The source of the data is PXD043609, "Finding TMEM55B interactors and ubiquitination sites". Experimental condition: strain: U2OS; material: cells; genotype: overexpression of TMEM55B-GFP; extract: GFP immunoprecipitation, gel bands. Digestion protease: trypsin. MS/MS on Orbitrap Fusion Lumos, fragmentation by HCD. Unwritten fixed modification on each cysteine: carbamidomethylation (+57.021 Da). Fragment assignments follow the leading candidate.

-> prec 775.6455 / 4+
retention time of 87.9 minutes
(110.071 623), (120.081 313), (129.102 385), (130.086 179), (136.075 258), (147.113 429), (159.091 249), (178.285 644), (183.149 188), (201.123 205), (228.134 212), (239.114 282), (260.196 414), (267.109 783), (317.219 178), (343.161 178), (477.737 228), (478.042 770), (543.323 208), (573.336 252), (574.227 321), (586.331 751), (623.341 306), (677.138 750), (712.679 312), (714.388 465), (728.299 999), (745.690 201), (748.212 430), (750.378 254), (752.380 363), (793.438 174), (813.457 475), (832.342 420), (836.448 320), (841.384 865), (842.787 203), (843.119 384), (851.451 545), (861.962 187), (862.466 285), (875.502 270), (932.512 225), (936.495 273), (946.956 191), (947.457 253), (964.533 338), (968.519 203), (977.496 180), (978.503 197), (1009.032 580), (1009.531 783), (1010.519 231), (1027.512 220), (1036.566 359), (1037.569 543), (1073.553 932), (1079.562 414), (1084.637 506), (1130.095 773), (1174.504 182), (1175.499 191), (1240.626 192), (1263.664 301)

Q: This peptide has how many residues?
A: Length: 26 residues.

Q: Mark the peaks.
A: 110.071 = H immonium; 120.081 = F immonium; 129.102 = y1-H2O; 130.086 = y1-NH3; 136.075 = Y immonium; 147.113 = y1; 239.114 = a2; 260.196 = y2; 267.109 = b2; 477.737 = b9 2+; 574.227 = b5; 623.341 = y5; 712.679 = b18 3+; 728.299 = b7; 750.378 = b19 3+; 752.380 = y6; 793.438 = y13 2+; 841.384 = b8; 842.787 = y21 3+; 843.119 = y21 3+ 13C; 851.451 = y7; 861.962 = y14 2+; 862.466 = y14 2+ 13C; 946.956 = b16 2+; 947.457 = b24 3+; 964.533 = y8; 1009.032 = y16 2+; 1009.531 = y16 2+ 13C; 1073.553 = y17 2+; 1079.562 = y9; 1130.095 = y18 2+; 1263.664 = y21 2+

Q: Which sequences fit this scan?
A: {"HEYGSPGILEFFHHQLKDIVEYAELK": "99%"}

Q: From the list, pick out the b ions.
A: b2, b5, b7, b8, b9, b16, b18, b19 and b24.

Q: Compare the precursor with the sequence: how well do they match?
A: Calc. m/z 775.6448, error +0.9 ppm.

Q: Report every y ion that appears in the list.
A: y1, y2, y5, y6, y7, y8, y9, y13, y14, y16, y17, y18 and y21.